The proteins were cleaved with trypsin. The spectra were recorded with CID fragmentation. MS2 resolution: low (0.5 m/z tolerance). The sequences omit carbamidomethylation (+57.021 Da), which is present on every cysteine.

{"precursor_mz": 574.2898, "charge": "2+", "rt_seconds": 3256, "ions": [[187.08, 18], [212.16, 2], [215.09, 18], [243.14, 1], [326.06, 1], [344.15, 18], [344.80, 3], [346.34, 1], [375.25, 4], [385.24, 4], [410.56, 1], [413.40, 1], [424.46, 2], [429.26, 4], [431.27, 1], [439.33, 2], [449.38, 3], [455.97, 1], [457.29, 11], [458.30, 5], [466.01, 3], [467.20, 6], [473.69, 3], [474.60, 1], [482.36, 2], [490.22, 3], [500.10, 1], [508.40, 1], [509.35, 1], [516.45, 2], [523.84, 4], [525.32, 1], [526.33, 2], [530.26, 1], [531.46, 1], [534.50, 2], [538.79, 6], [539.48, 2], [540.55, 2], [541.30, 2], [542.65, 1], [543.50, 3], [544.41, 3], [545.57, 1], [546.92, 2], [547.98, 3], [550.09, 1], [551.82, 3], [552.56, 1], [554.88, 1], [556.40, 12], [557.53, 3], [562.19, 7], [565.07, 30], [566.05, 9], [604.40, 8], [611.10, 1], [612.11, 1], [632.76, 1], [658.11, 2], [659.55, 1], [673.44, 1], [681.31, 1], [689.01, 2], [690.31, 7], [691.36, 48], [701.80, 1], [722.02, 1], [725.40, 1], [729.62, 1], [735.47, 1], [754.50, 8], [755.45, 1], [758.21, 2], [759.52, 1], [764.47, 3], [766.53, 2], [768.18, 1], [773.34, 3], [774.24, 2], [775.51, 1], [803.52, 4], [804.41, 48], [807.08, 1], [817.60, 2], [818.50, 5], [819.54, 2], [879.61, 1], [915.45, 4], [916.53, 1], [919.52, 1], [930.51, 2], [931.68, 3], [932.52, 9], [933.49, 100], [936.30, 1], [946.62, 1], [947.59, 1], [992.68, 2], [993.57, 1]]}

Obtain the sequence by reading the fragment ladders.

At charge 2+, a precursor m/z of 574.2898 gives a neutral mass of 1146.565 Da.

y series from the C-terminal end, starting value H2O + H+ (19.018):
y ion 212.16: +193.14 = residues left unassigned
y ion 375.25: +163.09 = Y
y ion 490.22: +114.97 = D
y ion 604.40: +114.18 = N
y ion 691.36: +86.96 = S
y ion 804.41: +113.05 = L/I
y ion 933.49: +129.08 = E
Delta mass, final y ion to intact peptide (MH+): 214.08 = a gap, perhaps D + V, or L/I + T

The b ions, taken from the N-terminus, build up from a proton (1.007):
b2 215.09: +214.08 = a gap, perhaps D + V, or L/I + T
b3 344.15: +129.06 = E
b4 457.29: +113.14 = L/I
b ion 773.34: +316.05 = a gap, perhaps C(+57.02) + R
Going from the last b ion to the whole peptide (MH+ minus water): 356.22 = residues left unassigned

From these steps alone: (214.08 Da)ELSNDY(193.14 Da). Any L could be I.

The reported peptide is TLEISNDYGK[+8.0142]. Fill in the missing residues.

214.08 = TL (calculated 214.132)
193.14 = GK[+8.0142] (calculated 193.131)
The whole peptide comes to 1146.565 Da, against 1146.565 measured.

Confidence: 99%
Explained peaks: 933.49 is y8, 804.41 is y7, 691.36 is y6, 565.07 is precursor-H2O++, 344.15 is b3, 187.08 is a2, 215.09 is b2, 457.29 is b4, 604.40 is y5, 375.25 is y3, 915.45 is y8-H2O, 429.26 is a4, 523.84 is y9++, 773.34 is b7, 490.22 is y4, 212.16 is y2, 774.24 is b7 13C, 916.53 is y8-H2O 13C